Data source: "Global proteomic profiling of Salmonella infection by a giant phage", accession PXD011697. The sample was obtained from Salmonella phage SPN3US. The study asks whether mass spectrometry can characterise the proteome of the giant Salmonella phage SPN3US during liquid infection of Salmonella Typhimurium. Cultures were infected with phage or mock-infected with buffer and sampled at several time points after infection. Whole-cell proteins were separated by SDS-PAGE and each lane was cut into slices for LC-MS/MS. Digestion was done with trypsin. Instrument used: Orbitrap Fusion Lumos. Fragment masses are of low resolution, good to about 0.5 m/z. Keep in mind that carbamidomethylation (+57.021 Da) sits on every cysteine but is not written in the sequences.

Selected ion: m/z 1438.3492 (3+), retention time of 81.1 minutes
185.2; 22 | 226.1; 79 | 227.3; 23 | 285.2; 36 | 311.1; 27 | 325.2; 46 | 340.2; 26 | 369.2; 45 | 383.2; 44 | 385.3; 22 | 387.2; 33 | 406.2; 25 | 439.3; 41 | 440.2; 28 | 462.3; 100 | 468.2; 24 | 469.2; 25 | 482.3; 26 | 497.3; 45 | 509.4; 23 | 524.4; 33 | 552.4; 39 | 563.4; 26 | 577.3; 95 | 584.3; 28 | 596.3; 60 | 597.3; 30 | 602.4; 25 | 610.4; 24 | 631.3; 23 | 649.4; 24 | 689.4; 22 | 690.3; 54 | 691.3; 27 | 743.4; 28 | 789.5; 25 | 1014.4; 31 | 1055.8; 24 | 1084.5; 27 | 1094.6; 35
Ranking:
1. VILTGDHITDSTSSQDEYNQPQVNISLDSAGGNIM[Oxidation]SNFTK - toss-up, 60%
Fragment assignments: 185.2 a2, 509.4 y4, 577.3 b11++, 596.3 y5, 597.3 y5 13C, 743.4 y6, 1084.5 y10